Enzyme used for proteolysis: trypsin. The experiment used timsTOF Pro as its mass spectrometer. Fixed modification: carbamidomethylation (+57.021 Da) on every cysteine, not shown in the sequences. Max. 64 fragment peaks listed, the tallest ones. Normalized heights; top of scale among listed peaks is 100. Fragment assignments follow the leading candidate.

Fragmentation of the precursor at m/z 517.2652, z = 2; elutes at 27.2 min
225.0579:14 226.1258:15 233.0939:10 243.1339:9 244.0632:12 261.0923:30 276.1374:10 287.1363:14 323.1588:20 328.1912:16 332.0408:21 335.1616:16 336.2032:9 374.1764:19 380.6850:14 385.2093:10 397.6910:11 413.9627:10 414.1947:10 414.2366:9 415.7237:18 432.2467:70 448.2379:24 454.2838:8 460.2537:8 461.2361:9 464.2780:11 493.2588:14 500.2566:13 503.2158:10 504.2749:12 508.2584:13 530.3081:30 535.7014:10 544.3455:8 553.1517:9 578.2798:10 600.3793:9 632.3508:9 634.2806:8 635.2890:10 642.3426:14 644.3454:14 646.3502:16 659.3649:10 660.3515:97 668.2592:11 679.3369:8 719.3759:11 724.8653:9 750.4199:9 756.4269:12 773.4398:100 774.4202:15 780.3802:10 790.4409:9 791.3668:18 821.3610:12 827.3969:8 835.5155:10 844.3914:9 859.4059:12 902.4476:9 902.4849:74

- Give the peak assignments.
  432.2467: y4
660.3515: y6
773.4398: y7
902.4849: y8
261.0923: b2
374.1764: b3
503.2158: b4
414.2366: y4-18
642.3426: y6-18
756.4269: y7-17
233.0939: a2
508.2584: p-18^2
243.1339: int(EL)
385.2093: int(VPTS)

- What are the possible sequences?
  1. MELEVPTSK [99%]